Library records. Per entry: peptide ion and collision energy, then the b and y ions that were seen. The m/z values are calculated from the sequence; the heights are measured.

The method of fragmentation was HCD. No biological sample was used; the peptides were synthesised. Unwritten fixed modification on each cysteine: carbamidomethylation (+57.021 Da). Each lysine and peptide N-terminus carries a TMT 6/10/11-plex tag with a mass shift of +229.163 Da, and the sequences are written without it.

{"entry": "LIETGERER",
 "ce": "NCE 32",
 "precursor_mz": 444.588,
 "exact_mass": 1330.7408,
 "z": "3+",
 "ms2": {"175.119": [36, "y1+"], "230.635": [20, "y3++"], "295.156": [2, "y4++"], "304.162": [8, "y2+"], "323.667": [6, "y5++"], "343.254": [32, "b1+"], "374.191": [100, "y6++"], "438.712": [4, "y7++"], "456.338": [45, "b2+"], "460.263": [3, "y3+"], "495.254": [18, "y8++"], "514.801": [10, "b7++"], "579.322": [20, "b8++"], "585.381": [64, "b3+"], "589.305": [32, "y4+"], "646.327": [3, "y5+"], "686.429": [4, "b4+"], "743.450": [5, "b5+"], "747.374": [4, "y6+"], "872.493": [6, "b6+"], "876.417": [3, "y7+"], "989.501": [2, "y8+"]}}

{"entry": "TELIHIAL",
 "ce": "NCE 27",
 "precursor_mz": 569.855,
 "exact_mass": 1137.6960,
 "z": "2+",
 "ms2": {"203.139": [1, "y2+"], "316.223": [2, "y3+"], "412.247": [100, "b5++"], "453.282": [3, "y4+"], "468.789": [50, "b6++"], "504.308": [46, "b7++"], "573.345": [3, "b3+"], "686.429": [16, "b4+"], "823.488": [7, "b5+"]}}

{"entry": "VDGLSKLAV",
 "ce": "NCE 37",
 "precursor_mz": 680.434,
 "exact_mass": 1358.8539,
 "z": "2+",
 "ms2": {"329.239": [76, "b1+"], "330.236": [12, "y4++"], "444.266": [100, "b2+"], "501.287": [19, "b3+"], "529.834": [58, "b6++"], "586.376": [80, "b7++"], "614.371": [24, "b4+"], "621.895": [67, "b8++"], "659.465": [16, "y4+"], "701.403": [17, "b5+"], "746.497": [22, "y5+"], "859.581": [5, "y6+"], "916.603": [47, "y7+"], "1031.630": [34, "y8+"]}}

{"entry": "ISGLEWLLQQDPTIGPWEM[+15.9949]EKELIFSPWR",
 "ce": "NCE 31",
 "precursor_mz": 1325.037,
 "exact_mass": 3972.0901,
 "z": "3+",
 "ms2": {"343.254": [19, "b1+"], "458.251": [12, "y3+"], "545.283": [12, "y4+"], "600.392": [12, "b4+"], "692.352": [12, "y5+"], "702.914": [6, "y9++"], "729.434": [31, "b5+"], "805.436": [6, "y6+"], "915.514": [25, "b6+"], "918.520": [6, "y7+"], "1028.598": [38, "b7+"], "1047.040": [12, "y14++"], "1047.562": [12, "y8+"], "1075.551": [25, "y15++"], "1141.682": [31, "b8+"], "1231.143": [100, "y18++"], "1269.740": [19, "b9+"], "1288.656": [6, "y19++"], "1397.799": [6, "b10+"], "1512.826": [69, "b11+"]}}

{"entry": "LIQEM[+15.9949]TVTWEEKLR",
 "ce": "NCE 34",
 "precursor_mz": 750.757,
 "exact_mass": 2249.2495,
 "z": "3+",
 "ms2": {"175.119": [67, "y1+"], "323.234": [67, "y3++"], "343.254": [100, "b1+"], "387.755": [67, "y4++"], "456.338": [67, "b2+"], "584.397": [33, "b3+"], "595.840": [33, "y7++"], "645.374": [67, "y8++"], "713.440": [67, "b4+"]}}

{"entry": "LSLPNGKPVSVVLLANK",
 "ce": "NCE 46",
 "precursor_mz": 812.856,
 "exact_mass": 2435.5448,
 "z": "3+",
 "ms2": {"343.254": [55, "b1+"], "376.276": [29, "y1+"], "430.286": [100, "b2+"], "490.319": [26, "y2+"], "543.370": [42, "b3+"], "561.356": [31, "y3+"], "584.876": [20, "b7++"], "633.403": [3, "b8++"], "640.423": [2, "b4+"], "674.440": [19, "y4+"], "682.937": [9, "b9++"], "726.453": [17, "b10++"], "754.466": [6, "b5+"], "775.987": [7, "b11++"], "787.524": [14, "y5+"], "811.488": [7, "b6+"], "825.521": [5, "b12++"], "842.050": [1, "y12++"], "882.063": [1, "b13++"], "886.592": [8, "y6+"], "985.661": [3, "y7+"], "1072.693": [4, "y8+"], "1168.745": [2, "b7+"], "1268.814": [4, "y10+"]}}

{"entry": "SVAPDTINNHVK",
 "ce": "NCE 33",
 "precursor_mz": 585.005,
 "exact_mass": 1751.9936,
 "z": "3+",
 "ms2": {"306.705": [4, "y3++"], "363.727": [2, "y4++"], "376.276": [10, "y1+"], "416.271": [1, "b2+"], "420.748": [3, "y5++"], "475.344": [10, "y2+"], "487.308": [4, "b3+"], "527.814": [4, "y7++"], "584.361": [7, "b4+"], "585.327": [100, "y8++"], "612.403": [3, "y3+"], "633.854": [1, "y9++"], "639.836": [3, "b10++"], "689.370": [1, "b11++"], "699.387": [5, "b5+"], "726.446": [2, "y4+"], "800.435": [6, "b6+"], "840.489": [2, "y5+"], "913.519": [2, "b7+"], "1027.562": [1, "b8+"], "1141.605": [2, "b9+"]}}

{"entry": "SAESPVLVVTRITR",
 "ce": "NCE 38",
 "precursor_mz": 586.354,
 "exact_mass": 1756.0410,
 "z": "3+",
 "ms2": {"175.119": [73, "y1+"], "273.180": [3, "y4++"], "276.167": [7, "y2+"], "317.202": [13, "b1+"], "323.703": [3, "y5++"], "373.238": [7, "y6++"], "388.239": [12, "b2+"], "389.251": [14, "y3+"], "422.772": [10, "y7++"], "479.314": [9, "y8++"], "517.282": [33, "b3+"], "528.848": [1, "y9++"], "545.352": [3, "y4+"], "577.374": [18, "y10++"], "604.314": [97, "b4+"], "620.890": [32, "y11++"], "646.399": [7, "y5+"], "684.906": [10, "b11++"], "685.412": [18, "y12++"], "701.367": [2, "b5+"], "720.930": [13, "y13++"], "741.448": [3, "b12++"], "745.468": [9, "y6+"], "791.972": [18, "b13++"], "800.435": [100, "b6+"], "844.536": [8, "y7+"], "913.519": [18, "b7+"], "957.620": [4, "y8+"], "1012.588": [5, "b8+"], "1056.689": [1, "y9+"], "1111.656": [2, "b9+"], "1153.742": [2, "y10+"]}}

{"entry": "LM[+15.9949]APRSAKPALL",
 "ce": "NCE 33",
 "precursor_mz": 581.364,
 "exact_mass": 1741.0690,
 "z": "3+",
 "ms2": {"132.102": [11, "y1+"], "245.186": [46, "y2+"], "343.254": [54, "b1+"], "407.744": [79, "b5++"], "413.276": [100, "y4+"], "451.260": [14, "b6++"], "490.290": [14, "b2+"], "561.327": [46, "b3+"], "591.382": [68, "y9++"], "626.901": [64, "y10++"], "665.407": [25, "b8++"], "700.418": [36, "y11++"], "770.534": [18, "y5+"], "805.994": [14, "b11++"], "841.571": [29, "y6+"], "928.603": [46, "y7+"]}}

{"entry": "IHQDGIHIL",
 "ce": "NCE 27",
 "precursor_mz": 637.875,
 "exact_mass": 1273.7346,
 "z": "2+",
 "ms2": {"245.186": [2, "y2+"], "343.254": [2, "b1+"], "382.245": [10, "y3+"], "390.714": [2, "b5++"], "447.256": [3, "b6++"], "480.313": [2, "b2+"], "515.785": [100, "b7++"], "552.350": [5, "y5+"], "572.327": [52, "b8++"], "723.399": [11, "b4+"], "780.420": [3, "b5+"], "893.504": [19, "b6+"], "932.495": [1, "y8+"], "1030.563": [2, "b7+"]}}